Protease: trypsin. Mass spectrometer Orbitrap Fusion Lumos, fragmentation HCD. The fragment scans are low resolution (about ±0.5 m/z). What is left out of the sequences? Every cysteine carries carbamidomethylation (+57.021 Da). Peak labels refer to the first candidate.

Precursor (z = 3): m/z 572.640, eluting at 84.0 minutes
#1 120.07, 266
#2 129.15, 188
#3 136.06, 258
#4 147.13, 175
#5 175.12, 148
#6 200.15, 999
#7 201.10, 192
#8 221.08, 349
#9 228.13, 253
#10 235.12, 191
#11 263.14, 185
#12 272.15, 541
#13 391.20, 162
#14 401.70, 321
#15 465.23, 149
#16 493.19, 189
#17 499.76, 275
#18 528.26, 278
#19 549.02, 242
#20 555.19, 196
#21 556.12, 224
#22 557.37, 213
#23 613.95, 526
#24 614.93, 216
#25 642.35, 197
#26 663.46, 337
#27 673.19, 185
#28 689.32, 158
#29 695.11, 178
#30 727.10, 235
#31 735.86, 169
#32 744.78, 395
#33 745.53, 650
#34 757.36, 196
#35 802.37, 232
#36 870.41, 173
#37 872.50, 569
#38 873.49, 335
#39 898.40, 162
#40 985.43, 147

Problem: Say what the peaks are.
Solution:
| m/z | ion |
|---|---|
| 175.12 | y1 +R |
| 528.26 | y5 |
| 642.35 | y6 +N |
| 757.36 | y7 +D |
| 870.41 | y8 +L |
| 985.43 | y9 +D |
| 493.19 | y9++ |
| 613.95 | y11++ +LQ |
| 663.46 | y12++ +V |
| 744.78 | y13++ +Y |
| 228.13 | b2 +NI |
| 391.20 | b3 +Y |
| 735.86 | y13-H2O++ |
| 200.15 | a2 |
| 136.06 | Imm-Y |

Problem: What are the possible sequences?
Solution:
* NIYVLQDLDNPGAKR - high

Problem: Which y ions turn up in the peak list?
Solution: y1, y5, y6, y7, y8, y9, y11, y12 and y13.

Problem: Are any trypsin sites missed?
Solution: Cleavage did not occur after K14; the total is 1.

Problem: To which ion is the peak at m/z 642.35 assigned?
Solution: m/z 642.35 is labelled y6, which refers to the last 6 residues (NPGAKR), charge 1+.

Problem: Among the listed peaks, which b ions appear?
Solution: b2 and b3.